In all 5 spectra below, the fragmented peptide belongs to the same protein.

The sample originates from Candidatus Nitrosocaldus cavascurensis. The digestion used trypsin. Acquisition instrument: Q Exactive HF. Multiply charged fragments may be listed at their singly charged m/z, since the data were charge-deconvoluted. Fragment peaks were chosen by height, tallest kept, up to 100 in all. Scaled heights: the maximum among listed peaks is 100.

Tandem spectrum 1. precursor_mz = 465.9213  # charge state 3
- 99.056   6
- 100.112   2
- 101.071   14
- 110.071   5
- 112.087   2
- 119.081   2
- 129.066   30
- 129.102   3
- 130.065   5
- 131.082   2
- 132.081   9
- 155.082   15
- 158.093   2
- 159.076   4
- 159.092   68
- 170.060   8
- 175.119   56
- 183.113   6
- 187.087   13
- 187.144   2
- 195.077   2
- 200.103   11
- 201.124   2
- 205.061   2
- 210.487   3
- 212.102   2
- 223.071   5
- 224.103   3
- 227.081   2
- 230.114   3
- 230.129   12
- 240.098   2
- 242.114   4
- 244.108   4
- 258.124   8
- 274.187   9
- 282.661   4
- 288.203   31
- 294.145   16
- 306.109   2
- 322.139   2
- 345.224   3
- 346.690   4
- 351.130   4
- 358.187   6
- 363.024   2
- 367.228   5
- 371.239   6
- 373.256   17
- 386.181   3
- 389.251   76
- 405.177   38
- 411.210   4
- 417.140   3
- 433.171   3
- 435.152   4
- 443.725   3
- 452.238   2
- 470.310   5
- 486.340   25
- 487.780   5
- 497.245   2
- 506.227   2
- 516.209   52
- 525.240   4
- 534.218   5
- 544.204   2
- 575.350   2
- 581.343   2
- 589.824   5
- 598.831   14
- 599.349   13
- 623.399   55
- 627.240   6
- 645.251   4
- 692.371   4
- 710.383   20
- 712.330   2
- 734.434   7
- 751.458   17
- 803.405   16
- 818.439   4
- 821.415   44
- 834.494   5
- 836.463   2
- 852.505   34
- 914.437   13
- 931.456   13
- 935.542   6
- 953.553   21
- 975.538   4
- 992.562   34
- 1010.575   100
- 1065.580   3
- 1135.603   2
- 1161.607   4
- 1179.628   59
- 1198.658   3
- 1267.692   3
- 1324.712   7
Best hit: AGAWGTTQHLVVR
Estimated confidence: 99%
Also possible: none
Matched peaks: y1 (175.12), y2 (274.19), y3 (373.26), y4 (486.34), y5 (623.40), y6 (751.46), y7 (852.51), y8 (953.55), y9 (1010.58), y10 2+ (598.83), y11 (1267.69), y12 (1324.71), b2 (129.07), b3 (200.10), b4 (386.18), y1-NH3 (158.09), y6-NH3 (734.43), y7-H2O (834.49), y8-H2O (935.54), y9-H2O (992.56), y10-NH3 (1179.63), y10-H2O 2+ (589.82), a2 (101.07), a4 (358.19), int. GT-CO (131.08), int. GT (159.08), int. TQ-H2O (212.10), int. TQ (230.11), int. AW-CO (230.13), int. WG (244.11), int. AW (258.12), immonium H (110.07), immonium R-NH3 (112.09), immonium W (159.09)

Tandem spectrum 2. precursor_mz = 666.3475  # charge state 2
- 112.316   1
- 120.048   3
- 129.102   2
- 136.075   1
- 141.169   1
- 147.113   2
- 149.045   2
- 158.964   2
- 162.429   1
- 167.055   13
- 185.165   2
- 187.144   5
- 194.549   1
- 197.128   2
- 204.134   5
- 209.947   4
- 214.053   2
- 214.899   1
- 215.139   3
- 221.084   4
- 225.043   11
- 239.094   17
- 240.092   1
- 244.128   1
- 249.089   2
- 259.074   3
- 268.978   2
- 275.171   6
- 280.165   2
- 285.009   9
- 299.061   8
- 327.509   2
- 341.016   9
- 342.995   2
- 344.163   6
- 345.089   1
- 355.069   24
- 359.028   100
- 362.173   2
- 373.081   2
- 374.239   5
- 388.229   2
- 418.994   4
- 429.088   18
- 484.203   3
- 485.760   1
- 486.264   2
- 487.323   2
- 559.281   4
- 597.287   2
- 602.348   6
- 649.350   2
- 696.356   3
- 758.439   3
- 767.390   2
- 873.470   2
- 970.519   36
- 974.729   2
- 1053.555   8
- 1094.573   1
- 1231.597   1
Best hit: LTM[Oxidation]PDGVDIVAGK
Estimated confidence: 99%
Also possible: none
Matched peaks: y1 (147.11), y2 (204.13), y3 (275.17), y4 (374.24), y5 (487.32), y6 (602.35), y8 (758.44), y9 (873.47), y10 (970.52), y10 2+ (485.76), y11 2+ (559.28), b2 (215.14), b3 (362.17), y1-H2O (129.10), y11-CH4SO (1053.56), b2-H2O (197.13), b3-H2O (344.16), a2 (187.14), int. PDGVD (484.20), int. PDGVDI (597.29)

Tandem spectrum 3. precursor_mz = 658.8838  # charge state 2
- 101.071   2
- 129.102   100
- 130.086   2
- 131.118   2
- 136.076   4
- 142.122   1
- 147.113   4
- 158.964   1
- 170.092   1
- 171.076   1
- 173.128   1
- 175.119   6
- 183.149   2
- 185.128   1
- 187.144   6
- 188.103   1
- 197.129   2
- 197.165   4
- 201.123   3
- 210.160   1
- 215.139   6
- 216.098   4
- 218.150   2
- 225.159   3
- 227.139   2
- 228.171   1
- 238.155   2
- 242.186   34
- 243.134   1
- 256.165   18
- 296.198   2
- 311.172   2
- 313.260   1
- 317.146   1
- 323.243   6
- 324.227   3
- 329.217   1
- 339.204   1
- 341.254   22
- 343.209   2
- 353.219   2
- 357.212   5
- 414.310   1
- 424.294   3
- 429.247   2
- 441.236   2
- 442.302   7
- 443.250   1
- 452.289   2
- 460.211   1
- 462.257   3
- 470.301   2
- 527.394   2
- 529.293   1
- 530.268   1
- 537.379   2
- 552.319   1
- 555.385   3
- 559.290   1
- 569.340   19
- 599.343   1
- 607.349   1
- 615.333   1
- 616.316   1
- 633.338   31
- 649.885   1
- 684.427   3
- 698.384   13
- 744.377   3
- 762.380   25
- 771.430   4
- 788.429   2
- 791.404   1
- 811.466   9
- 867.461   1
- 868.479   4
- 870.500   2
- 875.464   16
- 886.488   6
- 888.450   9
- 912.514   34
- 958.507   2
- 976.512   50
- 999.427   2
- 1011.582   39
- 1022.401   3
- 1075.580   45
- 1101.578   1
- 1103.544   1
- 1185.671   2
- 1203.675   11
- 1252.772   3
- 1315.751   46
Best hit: LKVTIEPTM[Oxidation]LR
Estimated confidence: 99%
Also possible: none
Matched peaks: y1 (175.12), y5 (633.34), y6 (762.38), y7 (875.46), y8 (976.51), y9 (1075.58), y10 (1203.68), b2 (242.19), b3 (341.25), b4 (442.30), b5 (555.39), b6 (684.43), y5-CH4SO (569.34), y5-H2O (615.33), y5-NH3 (616.32), y6-CH4SO (698.38), y6-H2O (744.38), y7-CH4SO (811.47), y8-CH4SO (912.51), y8-H2O (958.51), y9-CH4SO (1011.58), y9-H2O 2+ (529.29), y10-H2O (1185.67), b2-NH3 (225.16), b3-H2O (323.24), b3-NH3 (324.23), b4-H2O (424.29), b5-H2O (537.38), a3 (313.26), a4 (414.31), a5 (527.39), parent-H2O 2+ (649.89), int. VT-CO (173.13), int. TI-CO (187.14), int. TI-H2O (197.13), int. VT (201.12), int. TI (215.14), int. KV (228.17), int. IE (243.13), int. KVT (329.22), int. TIEP (441.24), int. VTIE (443.25)

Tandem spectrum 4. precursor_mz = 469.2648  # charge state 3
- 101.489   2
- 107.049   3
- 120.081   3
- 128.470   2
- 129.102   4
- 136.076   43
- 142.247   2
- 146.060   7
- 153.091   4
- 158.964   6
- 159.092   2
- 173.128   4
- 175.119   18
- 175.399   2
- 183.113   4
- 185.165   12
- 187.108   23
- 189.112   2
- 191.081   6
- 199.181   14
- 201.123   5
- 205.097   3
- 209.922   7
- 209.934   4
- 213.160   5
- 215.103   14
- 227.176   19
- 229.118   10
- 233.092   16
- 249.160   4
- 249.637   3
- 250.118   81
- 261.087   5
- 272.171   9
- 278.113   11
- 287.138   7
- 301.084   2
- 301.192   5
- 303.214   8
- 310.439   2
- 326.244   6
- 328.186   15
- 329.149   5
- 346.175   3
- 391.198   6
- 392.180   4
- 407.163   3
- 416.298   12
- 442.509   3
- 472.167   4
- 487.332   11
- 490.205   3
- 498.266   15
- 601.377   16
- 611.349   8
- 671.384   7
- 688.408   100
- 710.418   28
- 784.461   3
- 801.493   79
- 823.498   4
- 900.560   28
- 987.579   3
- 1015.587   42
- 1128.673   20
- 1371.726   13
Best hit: NYLDVLSNAIKR
Estimated confidence: 99%
Also possible: none
Matched peaks: y1 (175.12), y2 (303.21), y3 (416.30), y4 (487.33), y5 (601.38), y5 2+ (301.19), y6 (688.41), y7 (801.49), y8 (900.56), y9 (1015.59), y10 (1128.67), b2 (278.11), b3 (391.20), y6-NH3 (671.38), y7-NH3 (784.46), b2-NH3 (261.09), a2 (250.12), int. LS-CO (173.13), int. LS-H2O (183.11), int. VL-CO (185.17), int. DV-CO (187.11), int. LS (201.12), int. VL (213.16), int. DV (215.10), int. LD (229.12), int. LDV (328.19), int. YLD (392.18), immonium Y (136.08)

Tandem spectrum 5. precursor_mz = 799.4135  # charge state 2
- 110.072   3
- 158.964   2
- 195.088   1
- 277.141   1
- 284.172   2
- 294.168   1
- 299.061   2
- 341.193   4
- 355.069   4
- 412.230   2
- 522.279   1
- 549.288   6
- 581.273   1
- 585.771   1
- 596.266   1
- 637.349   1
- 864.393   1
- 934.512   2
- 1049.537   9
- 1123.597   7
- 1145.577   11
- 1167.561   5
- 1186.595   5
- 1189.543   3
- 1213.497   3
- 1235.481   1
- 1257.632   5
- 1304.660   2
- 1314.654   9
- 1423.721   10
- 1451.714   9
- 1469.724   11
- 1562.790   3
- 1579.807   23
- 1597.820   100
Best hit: HRVEVIAEDHAGHK
Estimated confidence: 99%
Also possible: none
Matched peaks: y2 (284.17), y3 (341.19), y4 (412.23), y5 (549.29), y8 (864.39), y12 (1304.66), b2 (294.17), b4 (522.28), b8 (934.51), b9 (1049.54), b10 (1186.60), b11 (1257.63), b12 (1314.65), b13 (1451.71), b2-NH3 (277.14), a13 (1423.72), parent (1597.82), immonium H (110.07)

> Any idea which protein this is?
Putative subtilase family protein (NCAV_0189, A0A2K5AP55).